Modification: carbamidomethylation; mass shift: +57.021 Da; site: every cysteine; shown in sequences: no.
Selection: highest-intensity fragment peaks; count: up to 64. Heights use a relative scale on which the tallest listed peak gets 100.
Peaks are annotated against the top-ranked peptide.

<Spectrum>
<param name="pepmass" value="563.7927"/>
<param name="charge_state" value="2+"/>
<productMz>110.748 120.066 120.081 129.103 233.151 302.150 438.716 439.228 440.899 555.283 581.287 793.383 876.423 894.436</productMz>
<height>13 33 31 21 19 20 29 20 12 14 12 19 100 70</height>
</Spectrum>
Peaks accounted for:
120.066  y1
120.081  F immonium
233.151  y2
302.150  PFG internal
438.716  b8-H2O++
555.283  prec-NH3++
793.383  b7
876.423  b8-H2O
894.436  b8
Best hit: KEFSPFGTIT
Confidence: 85%
Next best: another sequence or form (15%)
Modifications: none
Calculated mass: 1125.5706 Da
Matched intensity: 81%
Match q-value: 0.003
Protein: Polyadenylate-binding protein 1 (PABPC1, P11940)
Protein positions: 312-321
Precursor neutral mass: 1125.571 Da
Order not fixed by the main ion series: K1-G7

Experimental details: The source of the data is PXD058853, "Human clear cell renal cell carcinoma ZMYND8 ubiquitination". Organism: Homo sapiens. Protein digestion was performed with trypsin. Mass spectrometer used: LTQ Orbitrap Elite. Fragments with a clear isotope pattern were recalculated as singly charged ions.